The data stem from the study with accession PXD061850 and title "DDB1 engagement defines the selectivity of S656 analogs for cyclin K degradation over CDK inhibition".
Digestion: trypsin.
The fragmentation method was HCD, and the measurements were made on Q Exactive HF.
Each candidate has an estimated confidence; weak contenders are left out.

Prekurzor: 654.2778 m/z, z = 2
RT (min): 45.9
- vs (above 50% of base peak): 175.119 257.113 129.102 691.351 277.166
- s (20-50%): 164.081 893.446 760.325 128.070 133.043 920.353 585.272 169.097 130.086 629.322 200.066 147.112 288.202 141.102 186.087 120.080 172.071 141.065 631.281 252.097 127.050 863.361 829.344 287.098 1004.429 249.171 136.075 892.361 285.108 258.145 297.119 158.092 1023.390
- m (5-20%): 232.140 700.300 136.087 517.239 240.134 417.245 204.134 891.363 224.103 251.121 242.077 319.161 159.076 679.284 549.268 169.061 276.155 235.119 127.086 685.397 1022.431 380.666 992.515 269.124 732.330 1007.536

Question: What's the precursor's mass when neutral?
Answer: The value is 1306.541 Da, the product of (m/z − 1.00728) and 2.

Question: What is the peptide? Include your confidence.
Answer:
- GNIC[Carbamidomethyl]YDSHEGR, 99%

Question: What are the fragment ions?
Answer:
mz,ion
175.119,y1
232.140,y2
585.272,y5
700.300,y6
863.361,y7
1023.390,y8
172.071,b2
158.092,y1-NH3
133.043,Imm-C(cam)
136.075,Imm-Y

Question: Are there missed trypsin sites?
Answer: There are none.